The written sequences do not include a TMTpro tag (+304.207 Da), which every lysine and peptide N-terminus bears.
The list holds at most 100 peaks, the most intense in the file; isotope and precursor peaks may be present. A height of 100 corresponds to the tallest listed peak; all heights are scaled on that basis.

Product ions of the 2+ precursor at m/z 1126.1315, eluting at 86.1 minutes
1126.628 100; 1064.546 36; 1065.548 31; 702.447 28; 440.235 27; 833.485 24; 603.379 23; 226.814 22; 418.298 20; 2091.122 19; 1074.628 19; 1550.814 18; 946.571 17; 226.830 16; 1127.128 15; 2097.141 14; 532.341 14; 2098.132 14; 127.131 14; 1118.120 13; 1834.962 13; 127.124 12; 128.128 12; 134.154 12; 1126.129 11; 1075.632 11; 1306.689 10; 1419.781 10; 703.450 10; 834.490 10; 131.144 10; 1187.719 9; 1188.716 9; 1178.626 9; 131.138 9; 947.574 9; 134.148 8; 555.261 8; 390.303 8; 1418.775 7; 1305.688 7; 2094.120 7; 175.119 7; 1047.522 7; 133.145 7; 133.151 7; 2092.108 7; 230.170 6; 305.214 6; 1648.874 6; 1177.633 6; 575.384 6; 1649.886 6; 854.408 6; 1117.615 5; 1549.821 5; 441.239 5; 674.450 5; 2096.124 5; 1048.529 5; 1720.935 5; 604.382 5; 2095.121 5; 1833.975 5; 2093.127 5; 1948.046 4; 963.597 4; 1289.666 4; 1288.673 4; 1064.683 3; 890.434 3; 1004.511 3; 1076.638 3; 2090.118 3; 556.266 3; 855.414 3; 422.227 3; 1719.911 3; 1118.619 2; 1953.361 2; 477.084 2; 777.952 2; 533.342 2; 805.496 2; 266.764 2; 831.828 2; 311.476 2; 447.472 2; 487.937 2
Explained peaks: {"175.119": "y1 +R", "440.235": "y3 +QH", "555.261": "y4 +D", "854.408": "y7 +GLE", "1064.546": "y9 +PI", "1177.633": "y10 +I", "1305.688": "y11 +Q", "1418.775": "y12 +I", "1549.821": "y13 +M", "1648.874": "y14 +V", "1719.911": "y15 +A", "1833.975": "y16 +N", "418.298": "b1 +L", "532.341": "b2 +N", "603.379": "b3 +A", "702.447": "b4 +V", "833.485": "b5 +M", "946.571": "b6 +I", "1074.628": "b7 +Q", "1187.719": "b8 +I", "422.227": "y3-H2O", "1047.522": "y9-NH3", "1288.673": "y11-NH3", "390.303": "a1", "575.384": "a3", "674.450": "a4", "805.496": "a5", "1117.615": "precursor-NH3²⁺", "1126.129": "precursor²⁺", "305.214": "tag ion", "127.124": "reporter ion", "127.131": "reporter ion", "128.128": "reporter ion", "131.138": "reporter ion", "131.144": "reporter ion", "133.145": "reporter ion", "133.151": "reporter ion", "134.148": "reporter ion", "134.154": "reporter ion", "441.239": "y3+i", "533.342": "b2+i", "556.266": "y4+i", "604.382": "b3+i", "703.450": "b4+i", "834.490": "b5+i", "855.414": "y7+i", "947.574": "b6+i", "1048.529": "y9-NH3+i", "1065.548": "y9+i", "1075.632": "b7+i", "1076.638": "b7+2i", "1118.120": "precursor-NH3²⁺+i", "1118.619": "precursor-NH3²⁺+2i", "1188.716": "b8+i", "1289.666": "y11-NH3+i", "1306.689": "y11+i", "1419.781": "y12+i", "1649.886": "y14+i"}
Leading candidate: LNAVMIQIPIGLEDQHR, probability 0.99
Molecular formula: C93[13C]7H168N26[15N]2O28S
Precursor mass error: +0.2 ppm
Matched intensity: 64%
Bond coverage: 12 of 16
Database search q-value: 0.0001
From protein: Elongation factor G 2 (fusA2, Q6MP77)
Protein's organism: Bdellovibrio bacteriovorus
Residues the ladder does not order: P9-I10, G11-E13, Q15-H16

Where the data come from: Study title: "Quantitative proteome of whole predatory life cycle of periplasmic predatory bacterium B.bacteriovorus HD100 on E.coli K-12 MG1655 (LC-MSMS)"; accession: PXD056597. Sample origin: Bdellovibrio bacteriovorus HD100. Experimental condition: strain: HD100 and K-12 MG1655; material: cell pellet; genotype: wild type; medium: Ca/HEPES buffer. Protease used: trypsin. Which instrument? Orbitrap Fusion Lumos.